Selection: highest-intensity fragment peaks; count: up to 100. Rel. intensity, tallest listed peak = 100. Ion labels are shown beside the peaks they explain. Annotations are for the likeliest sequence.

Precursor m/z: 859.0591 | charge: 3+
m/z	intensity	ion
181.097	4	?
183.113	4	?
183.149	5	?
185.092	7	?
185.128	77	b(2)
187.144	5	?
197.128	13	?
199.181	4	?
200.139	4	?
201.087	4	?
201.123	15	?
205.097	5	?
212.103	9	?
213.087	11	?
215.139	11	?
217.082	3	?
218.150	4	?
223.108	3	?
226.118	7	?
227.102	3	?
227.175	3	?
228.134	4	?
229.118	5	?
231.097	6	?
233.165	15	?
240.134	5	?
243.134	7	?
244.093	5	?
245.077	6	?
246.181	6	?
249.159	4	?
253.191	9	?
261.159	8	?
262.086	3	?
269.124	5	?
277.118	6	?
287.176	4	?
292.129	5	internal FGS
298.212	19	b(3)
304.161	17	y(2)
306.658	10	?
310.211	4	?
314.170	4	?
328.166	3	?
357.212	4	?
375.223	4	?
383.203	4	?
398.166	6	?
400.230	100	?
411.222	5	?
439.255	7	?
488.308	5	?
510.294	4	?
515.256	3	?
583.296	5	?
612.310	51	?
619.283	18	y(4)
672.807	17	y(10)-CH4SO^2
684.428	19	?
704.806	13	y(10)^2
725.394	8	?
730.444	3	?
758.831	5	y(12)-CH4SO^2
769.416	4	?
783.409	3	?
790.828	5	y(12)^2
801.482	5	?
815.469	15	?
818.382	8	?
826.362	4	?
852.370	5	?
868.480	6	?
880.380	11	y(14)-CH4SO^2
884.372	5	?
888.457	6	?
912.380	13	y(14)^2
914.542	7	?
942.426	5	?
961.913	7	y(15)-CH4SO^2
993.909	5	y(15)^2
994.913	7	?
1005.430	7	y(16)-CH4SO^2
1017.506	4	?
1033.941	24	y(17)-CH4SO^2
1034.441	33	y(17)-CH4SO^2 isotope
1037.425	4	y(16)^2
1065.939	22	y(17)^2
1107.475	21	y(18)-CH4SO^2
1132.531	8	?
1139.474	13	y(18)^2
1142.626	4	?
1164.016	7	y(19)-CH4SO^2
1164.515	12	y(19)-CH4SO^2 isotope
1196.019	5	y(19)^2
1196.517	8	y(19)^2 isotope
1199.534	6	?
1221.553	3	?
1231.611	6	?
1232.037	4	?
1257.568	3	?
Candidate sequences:
  IALFGSYGWGDGQWM[+15.9949]RDWEER	99%
Elemental formula: C117H159N31O34S; Theoretical neutral mass: 2574.1386 Da; Precursor mass error: +6.5 ppm; Intensity explained: 38%; Cleavages seen: 10 of 20; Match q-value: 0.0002; Neutral mass: 2574.155 Da; Stretches of unproven order: I1-A2, G8-W9, G10-D11, G12-D17, W18-E19, E20-R21

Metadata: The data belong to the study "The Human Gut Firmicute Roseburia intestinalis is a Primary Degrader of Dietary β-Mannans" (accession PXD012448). The sample derives from Roseburia intestinalis L1-82. Sample conditions: strain: L1-82; genome: PRJNA30005; medium: YCFA with 0.5% glucose; time: mid-exponential phase. The digest was prepared with trypsin. Fragment spectra were generated by HCD and measured on Q Exactive.